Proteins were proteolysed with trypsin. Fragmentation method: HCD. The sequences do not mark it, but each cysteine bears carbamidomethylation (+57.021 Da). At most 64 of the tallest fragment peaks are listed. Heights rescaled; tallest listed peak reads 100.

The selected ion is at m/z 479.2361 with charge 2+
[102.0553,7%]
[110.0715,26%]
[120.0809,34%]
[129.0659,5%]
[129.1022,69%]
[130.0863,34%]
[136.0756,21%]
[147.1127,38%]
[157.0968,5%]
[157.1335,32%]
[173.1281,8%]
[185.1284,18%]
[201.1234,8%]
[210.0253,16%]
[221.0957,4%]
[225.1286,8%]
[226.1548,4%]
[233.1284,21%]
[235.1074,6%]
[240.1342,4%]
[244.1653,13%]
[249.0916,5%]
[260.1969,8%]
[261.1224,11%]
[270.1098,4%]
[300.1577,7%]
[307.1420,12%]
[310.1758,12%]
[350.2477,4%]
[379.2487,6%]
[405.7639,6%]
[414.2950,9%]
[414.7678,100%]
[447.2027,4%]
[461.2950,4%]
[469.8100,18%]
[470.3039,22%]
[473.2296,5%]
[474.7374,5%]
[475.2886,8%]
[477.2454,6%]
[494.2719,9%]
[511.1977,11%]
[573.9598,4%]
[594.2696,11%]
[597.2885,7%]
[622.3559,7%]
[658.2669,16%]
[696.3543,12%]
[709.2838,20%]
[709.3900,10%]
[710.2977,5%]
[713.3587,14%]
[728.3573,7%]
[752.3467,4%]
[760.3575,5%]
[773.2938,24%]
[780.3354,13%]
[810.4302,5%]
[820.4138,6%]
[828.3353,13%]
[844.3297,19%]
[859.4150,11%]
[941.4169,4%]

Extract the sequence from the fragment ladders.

The neutral mass of the precursor (m/z 479.2361, 2+) is 956.458 Da.

y series (read from the C-terminus; start 19.018, water plus a proton):
y1 147.1127: +128.0949 = K
y2 260.1969: +113.0842 = L/I
y4 475.2886: +215.0917 = a gap consistent with N + T, or Q + S
y5 622.3559: +147.0673 = F
y6 709.3900: +87.0341 = S
y7 810.4302: +101.0402 = T
Step from the last y ion to MH+: 147.03 = M(+15.99)

So far the sequence reads M(ox)TSF(215.0917 Da)LK, with masses in place of the unread parts. Read L as L or I.

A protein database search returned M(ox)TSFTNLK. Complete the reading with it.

215.0917 = TN (calculated 215.091)
Whole peptide: calculated 956.464 Da, measured 956.458.

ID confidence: fairly confident, 90%
Ion assignments:
  120.0809 Imm-F
  129.1022 y1-H2O
  130.0863 y1-NH3
  147.1127 y1
  221.0957 a2
  249.0916 b2
  260.1969 y2
  475.2886 y4
  622.3559 y5
  709.3900 y6
  810.4302 y7
Probable second peptide in the scan: IADFGM(ox)CK/2 at m/z 479.21, with b2 185.1284, b3 300.1577, y2 307.1420, y4 511.1977, y5 658.2669, y6 773.2938, y7 844.3297